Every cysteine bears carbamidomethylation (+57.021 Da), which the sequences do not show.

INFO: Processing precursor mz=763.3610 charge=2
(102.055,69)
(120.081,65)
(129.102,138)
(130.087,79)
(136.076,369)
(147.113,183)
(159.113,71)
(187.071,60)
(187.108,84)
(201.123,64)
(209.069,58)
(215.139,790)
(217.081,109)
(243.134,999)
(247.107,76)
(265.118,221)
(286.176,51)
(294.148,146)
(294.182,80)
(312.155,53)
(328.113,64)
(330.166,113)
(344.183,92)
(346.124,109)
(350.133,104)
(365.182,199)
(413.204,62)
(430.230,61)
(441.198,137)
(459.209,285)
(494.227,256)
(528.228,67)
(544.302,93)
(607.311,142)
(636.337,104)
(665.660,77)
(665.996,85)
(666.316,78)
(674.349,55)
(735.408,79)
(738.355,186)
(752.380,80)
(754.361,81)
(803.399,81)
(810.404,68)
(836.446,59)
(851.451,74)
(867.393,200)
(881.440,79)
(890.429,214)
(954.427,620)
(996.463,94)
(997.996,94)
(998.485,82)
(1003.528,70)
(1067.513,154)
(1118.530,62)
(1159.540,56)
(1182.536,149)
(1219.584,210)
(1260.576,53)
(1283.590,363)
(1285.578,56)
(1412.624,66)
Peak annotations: 147.11 [y1], 294.15 [y2], 365.18 [y3], 494.23 [y4], 607.31 [y5], 738.36 [y6], 867.39 [y7], 954.43 [y8], 1067.51 [y9], 1182.54 [y10], 1283.59 [y11], 1412.62 [y12], 243.13 [b2], 344.18 [b3], 459.21 [b4], 129.10 [y1-H2O], 130.09 [y1-NH3], 430.23 [y4-CH4SO], 674.35 [y6-CH4SO], 803.40 [y7-CH4SO], 890.43 [y8-CH4SO], 1219.58 [y11-CH4SO], 441.20 [b4-H2O], 215.14 [a2], 754.36 [precursor-H2O^2], 201.12 [int. LS], 217.08 [int. TD], 312.16 [int. TDL-H2O], 328.11 [int. ETD-H2O], 330.17 [int. TDL], 346.12 [int. ETD], 102.06 [Imm-E]
Match: IETDLSEMIEAM[Oxidation]K (99%)
Modifications: oxidation on M12
Precursor error: +1.5 ppm
Residues the ladder does not order: none

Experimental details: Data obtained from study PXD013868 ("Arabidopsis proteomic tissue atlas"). The sample under study is from Arabidopsis thaliana. Sample conditions: strain: Columbia-0; genotype: wild type. Enzyme used for proteolysis: trypsin. Acquisition: HCD on Q Exactive HF.